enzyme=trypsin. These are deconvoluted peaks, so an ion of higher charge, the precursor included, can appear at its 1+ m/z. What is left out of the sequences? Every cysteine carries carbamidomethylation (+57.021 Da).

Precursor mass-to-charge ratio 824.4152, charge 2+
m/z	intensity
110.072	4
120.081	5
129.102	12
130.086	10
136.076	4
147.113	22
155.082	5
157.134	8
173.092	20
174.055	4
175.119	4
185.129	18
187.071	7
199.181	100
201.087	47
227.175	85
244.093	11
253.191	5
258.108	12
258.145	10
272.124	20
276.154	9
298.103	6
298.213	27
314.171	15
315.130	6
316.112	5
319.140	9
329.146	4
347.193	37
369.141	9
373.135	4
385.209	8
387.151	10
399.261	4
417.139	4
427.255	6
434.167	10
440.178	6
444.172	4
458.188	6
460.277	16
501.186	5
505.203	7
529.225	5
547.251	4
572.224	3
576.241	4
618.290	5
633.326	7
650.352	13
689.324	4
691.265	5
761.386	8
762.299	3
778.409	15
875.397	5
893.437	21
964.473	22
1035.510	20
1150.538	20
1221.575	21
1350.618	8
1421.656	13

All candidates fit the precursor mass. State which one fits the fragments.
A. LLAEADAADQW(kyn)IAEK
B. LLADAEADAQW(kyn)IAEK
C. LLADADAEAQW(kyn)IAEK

A, which is LLAEADAADQW(kyn)IAEK. Matched b and y ions stand at 16 for A, 13 for B and 11 for C.

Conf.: fairly high
Fragment assignments:
y1-H2O	129.10
y1-NH3	130.09
y1	147.11
internal LA-CO	157.13
internal AE-CO	173.09
internal LA	185.13
internal AD	187.07
a2	199.18
internal AE	201.09
b2	227.18
internal DQ	244.09
internal ADA	258.11
y2-H2O	258.15
internal AEA	272.12
y2	276.15
internal EAD-H2O	298.10
b3	298.21
internal LAE	314.17
internal ADQ	315.13
internal EAD	316.11
internal QW(kyn)	319.14
internal ADAA	329.15
y3	347.19
internal DAAD	373.14
internal LAEA	385.21
internal AEAD	387.15
a4	399.26
b4	427.26
internal DQW(kyn)	434.17
y4	460.28
internal ADQW(kyn)	505.20
internal DQW(kyn)I	547.25
y5-NH3	633.33
y5	650.35
y6-NH3	761.39
y6	778.41
y7	893.44
y8	964.47
y9	1035.51
y10	1150.54
y11	1221.58
y12	1350.62
y13	1421.66